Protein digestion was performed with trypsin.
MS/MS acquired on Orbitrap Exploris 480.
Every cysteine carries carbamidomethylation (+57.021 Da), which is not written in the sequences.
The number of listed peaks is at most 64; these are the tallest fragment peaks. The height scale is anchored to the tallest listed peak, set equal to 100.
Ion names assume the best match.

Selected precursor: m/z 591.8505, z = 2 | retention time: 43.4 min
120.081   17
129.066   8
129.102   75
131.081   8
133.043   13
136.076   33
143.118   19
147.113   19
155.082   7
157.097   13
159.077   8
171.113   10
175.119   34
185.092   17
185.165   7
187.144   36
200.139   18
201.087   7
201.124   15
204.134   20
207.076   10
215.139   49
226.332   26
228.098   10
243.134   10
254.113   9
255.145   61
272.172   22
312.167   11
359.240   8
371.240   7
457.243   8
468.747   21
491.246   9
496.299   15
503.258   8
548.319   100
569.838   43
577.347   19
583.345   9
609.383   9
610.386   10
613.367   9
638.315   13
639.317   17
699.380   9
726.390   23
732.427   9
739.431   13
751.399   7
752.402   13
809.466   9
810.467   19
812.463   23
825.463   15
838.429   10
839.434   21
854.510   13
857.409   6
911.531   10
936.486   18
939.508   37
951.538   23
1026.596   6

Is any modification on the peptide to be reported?
No modification to report.

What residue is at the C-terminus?
Arginine, written R.

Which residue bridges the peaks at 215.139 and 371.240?
The spacing of 156.101 matches arginine (R), whose residue mass is 156.101.

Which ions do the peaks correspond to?
175.119 -> y1, 272.172 -> y2, 699.380 -> y6, 812.463 -> y7, 215.139 -> b2, 371.240 -> b3, 613.367 -> b5, 854.510 -> b7, 911.531 -> b8, 255.145 -> y2-NH3, 312.167 -> y3-NH3, 951.538 -> y8-NH3, 187.144 -> a2

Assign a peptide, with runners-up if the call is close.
{"TIRLELQGPR": 0.99}
Probable co-eluting peptide: ASSPSLFSAEGK [z=2] - 147.113 -> y1, 159.077 -> b2, 204.134 -> y2, 491.246 -> y5, 638.315 -> y6, 751.399 -> y7, 838.429 -> y8